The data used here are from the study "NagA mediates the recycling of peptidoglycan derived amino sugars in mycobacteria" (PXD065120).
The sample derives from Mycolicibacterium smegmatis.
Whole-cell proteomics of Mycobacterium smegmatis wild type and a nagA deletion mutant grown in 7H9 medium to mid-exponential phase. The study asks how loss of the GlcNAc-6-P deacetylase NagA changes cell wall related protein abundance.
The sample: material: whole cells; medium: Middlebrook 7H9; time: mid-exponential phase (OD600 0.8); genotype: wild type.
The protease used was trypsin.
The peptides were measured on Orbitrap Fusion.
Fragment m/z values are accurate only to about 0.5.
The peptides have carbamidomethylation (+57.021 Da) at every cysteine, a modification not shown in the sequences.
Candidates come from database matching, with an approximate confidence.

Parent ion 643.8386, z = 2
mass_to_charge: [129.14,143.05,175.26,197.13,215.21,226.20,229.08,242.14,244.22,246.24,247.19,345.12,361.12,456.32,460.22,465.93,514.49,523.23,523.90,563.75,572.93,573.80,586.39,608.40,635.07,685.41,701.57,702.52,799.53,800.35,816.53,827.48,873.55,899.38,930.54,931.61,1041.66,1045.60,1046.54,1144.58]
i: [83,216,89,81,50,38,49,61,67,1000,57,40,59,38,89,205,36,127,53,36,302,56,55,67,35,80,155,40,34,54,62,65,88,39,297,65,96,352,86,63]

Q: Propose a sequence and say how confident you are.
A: AAVDGGDKIVDAR
P(correct): 0.99
Alternative assignments: nothing close

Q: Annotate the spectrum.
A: 143.05 (b2); 175.26 (y1); 229.08 (y2-NH3); 242.14 (b3); 246.24 (y2); 361.12 (y3); 460.22 (y4); 465.93 (y9(2+)); 514.49 (y10-H2O(2+)); 523.23 (y10(2+)); 572.93 (y11(2+)); 586.39 (b7); 608.40 (y12(2+)); 635.07 (precursor-H2O(2+)); 701.57 (y6); 702.52 (y6+i); 816.53 (y7); 827.48 (b9); 873.55 (y8); 930.54 (y9); 931.61 (y9+i); 1041.66 (b11); 1045.60 (y10); 1046.54 (y10+i); 1144.58 (y11)

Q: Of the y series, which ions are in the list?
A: y1, y2, y3, y4, y6, y7, y8, y9, y10, y11 and y12.

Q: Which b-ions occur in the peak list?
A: b2, b3, b7, b9 and b11.

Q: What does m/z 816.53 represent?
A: For m/z 816.53, the assignment is y7: the last 7 residues (DKIVDAR), charge 1+.